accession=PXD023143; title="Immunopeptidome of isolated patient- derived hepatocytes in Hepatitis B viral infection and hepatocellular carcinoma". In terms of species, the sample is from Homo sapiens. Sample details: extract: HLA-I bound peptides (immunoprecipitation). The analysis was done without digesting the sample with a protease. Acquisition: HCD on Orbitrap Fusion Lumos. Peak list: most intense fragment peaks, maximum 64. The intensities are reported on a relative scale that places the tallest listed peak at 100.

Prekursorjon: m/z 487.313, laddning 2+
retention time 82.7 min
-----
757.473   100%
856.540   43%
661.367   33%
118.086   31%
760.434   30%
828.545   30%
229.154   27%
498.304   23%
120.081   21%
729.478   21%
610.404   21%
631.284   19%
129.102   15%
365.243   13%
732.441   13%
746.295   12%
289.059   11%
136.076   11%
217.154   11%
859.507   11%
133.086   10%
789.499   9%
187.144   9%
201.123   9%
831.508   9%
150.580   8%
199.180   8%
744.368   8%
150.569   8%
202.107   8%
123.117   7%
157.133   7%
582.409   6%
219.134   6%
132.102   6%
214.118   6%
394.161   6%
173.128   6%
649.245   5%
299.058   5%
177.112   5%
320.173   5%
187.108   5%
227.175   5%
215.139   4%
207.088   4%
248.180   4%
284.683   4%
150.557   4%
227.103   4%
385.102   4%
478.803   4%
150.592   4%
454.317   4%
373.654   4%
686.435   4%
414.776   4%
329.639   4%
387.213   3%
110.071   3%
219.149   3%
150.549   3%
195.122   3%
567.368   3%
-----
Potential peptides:
  ALLRGVFVV (firm, 99%)
Modified residues: none | Calculated mass: 972.6120 Da | Intensity explained: 42% | Backbone bonds with an ion: 5 of 8 | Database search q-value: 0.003 | Observed mass: 972.611 Da | Stretches of unproven order: A1-L2, L3-R4, G5-V6
Matched peaks: [(118.086, "y1"), (120.081, "imm(F)"), (157.133, "a2"), (217.154, "y2"), (219.149, "b4-NH3^2+"), (454.317, "b4"), (478.803, "prec-NH3^2+"), (582.409, "a6"), (610.404, "b6"), (729.478, "a7"), (757.473, "b7"), (789.499, "y7"), (828.545, "a8"), (856.540, "b8")]